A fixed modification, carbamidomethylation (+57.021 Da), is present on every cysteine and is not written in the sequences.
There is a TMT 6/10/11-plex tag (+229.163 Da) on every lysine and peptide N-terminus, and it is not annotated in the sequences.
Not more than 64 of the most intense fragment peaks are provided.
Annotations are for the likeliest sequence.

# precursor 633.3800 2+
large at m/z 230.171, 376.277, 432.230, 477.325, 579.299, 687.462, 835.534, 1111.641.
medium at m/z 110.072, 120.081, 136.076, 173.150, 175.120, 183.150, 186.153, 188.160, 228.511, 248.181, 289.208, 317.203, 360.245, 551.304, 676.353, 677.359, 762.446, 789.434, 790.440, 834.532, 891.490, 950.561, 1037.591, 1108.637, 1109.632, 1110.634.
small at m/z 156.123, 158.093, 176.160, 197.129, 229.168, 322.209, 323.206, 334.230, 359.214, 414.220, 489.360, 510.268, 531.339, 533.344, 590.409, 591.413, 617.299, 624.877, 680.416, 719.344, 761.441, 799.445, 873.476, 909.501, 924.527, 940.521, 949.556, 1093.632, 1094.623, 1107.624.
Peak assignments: y1 = 376.277 | y2 = 477.325 | y3 = 590.409 | y4 = 687.462 | y5 = 834.532 | y6 = 949.556 | b1 = 317.203 | b2 = 432.230 | b3 = 579.299 | b4 = 676.353 | b5 = 789.434 | b2-H2O = 414.220 | a1 = 289.208 | a3 = 551.304 | a5 = 761.441 | imm(F) = 120.081 | tag ion = 230.171
Top candidate: SDFPITK (0.99)
Modifications: only the fixed ones
Formula: C53[13C]8H98N10[15N]2O16
Calculated monoisotopic mass: 1264.7433 Da
Backbone bonds with an ion: 6 of 6
Source protein: U3 small nucleolar RNA-associated protein 22 (UTP22, P53254)
Observed mass: 1264.745 Da

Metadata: Derived from Saccharomyces cerevisiae. Sample conditions: strain: BY4743 (diploid); material: isolated nuclei. Cleaved with trypsin. Note that the instrument was Q Exactive.